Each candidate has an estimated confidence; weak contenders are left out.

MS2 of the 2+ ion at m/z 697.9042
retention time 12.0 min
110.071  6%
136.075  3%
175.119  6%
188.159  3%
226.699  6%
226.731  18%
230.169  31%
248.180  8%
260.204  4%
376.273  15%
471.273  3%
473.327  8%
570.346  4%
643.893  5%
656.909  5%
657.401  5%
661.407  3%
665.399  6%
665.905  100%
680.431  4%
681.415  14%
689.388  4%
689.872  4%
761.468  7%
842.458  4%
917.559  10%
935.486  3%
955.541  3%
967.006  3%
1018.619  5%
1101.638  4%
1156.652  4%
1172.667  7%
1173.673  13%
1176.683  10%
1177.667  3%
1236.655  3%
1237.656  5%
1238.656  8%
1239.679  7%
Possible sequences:
1) [+229.1629]-M[+15.9949]TGVGNTLK[+229.1629] (90%)
PTMs: a TMT 6/10/11-plex tag on the N-terminus, oxidation on M1 and a TMT 6/10/11-plex tag on K9; Chemical formula: C54[13C]8H109N13[15N]2O18S; Calculated monoisotopic mass: 1393.8005 Da; Mass error: -4.8 ppm; Cleavages seen: 4 of 8; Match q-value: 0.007; Observed mass: 1393.794 Da; Residues the ladder does not order: G3-V4, G5-L8
Identified fragments: {"230.169": "intact tag", "376.273": "y1", "471.273": "b3-CH4SO", "570.346": "b4-CH4SO", "665.905": "prec-CH4SO++", "689.388": "prec-NH3++", "761.468": "y5", "842.458": "b7-CH4SO", "917.559": "y7", "955.541": "b8-CH4SO", "1018.619": "y8"}

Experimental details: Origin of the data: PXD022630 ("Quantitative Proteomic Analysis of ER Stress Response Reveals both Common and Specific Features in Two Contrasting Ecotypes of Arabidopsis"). Sample: Arabidopsis thaliana. Conditions of this sample: material: whole seedlings. Cleavage enzyme: trypsin. Data were collected with HCD fragmentation on Q Exactive.